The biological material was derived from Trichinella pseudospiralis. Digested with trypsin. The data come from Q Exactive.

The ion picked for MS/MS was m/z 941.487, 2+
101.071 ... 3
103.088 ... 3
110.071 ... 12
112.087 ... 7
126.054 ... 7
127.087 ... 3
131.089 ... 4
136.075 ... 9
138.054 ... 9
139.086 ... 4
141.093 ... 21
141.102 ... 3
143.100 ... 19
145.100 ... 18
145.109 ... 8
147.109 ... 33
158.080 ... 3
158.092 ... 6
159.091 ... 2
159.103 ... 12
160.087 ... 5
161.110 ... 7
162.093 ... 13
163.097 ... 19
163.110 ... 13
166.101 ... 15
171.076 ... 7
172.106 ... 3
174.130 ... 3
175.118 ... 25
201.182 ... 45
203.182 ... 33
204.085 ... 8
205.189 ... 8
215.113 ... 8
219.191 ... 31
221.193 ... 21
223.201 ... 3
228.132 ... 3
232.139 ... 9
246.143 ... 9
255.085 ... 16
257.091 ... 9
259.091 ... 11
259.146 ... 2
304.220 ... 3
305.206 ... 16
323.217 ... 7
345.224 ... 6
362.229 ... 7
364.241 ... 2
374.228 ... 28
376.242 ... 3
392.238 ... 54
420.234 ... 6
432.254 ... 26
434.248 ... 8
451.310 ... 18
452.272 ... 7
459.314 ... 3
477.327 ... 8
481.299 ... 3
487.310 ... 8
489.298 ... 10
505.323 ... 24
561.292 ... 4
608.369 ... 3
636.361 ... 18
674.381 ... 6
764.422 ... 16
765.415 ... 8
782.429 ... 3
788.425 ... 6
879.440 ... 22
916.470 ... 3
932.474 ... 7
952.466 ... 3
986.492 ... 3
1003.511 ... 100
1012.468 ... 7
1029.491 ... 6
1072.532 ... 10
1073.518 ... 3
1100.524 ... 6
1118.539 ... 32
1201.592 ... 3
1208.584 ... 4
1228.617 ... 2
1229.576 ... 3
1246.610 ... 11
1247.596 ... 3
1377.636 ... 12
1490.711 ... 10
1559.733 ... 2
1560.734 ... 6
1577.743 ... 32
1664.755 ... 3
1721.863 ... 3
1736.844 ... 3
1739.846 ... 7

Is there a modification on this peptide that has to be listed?
Yes. Mods: an iTRAQ 8-plex tag on the N-terminus and deamidation on N5.

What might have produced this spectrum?
[iTRAQ8plex]-SIMQN[Deamidated]SQNLESIGR
Certainty: 99%
Alternative assignments: none in contention

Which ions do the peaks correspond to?
m/z 175.118: y1
m/z 232.139: y2
m/z 345.224: y3
m/z 432.254: y4
m/z 561.292: y5
m/z 674.381: y6
m/z 788.425: y7
m/z 916.470: y8
m/z 1003.511: y9
m/z 1118.539: y10
m/z 1246.610: y11
m/z 1377.636: y12
m/z 1490.711: y13
m/z 392.238: b1
m/z 505.323: b2
m/z 636.361: b3
m/z 764.422: b4
m/z 879.440: b5
m/z 1208.584: b8
m/z 158.092: y1-NH3
m/z 215.113: y2-NH3
m/z 986.492: y9-NH3
m/z 1100.524: y10-H2O
m/z 1229.576: y11-NH3
m/z 487.310: b2-H2O
m/z 364.241: a1
m/z 477.327: a2
m/z 608.369: a3
m/z 932.474: precursor-H2O^2
m/z 101.071: imm. Q
m/z 112.087: imm. R-NH3

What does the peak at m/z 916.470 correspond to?
The ion observed at m/z 916.470 is y8. It represents the last 8 residues (QNLESIGR), charge 1+.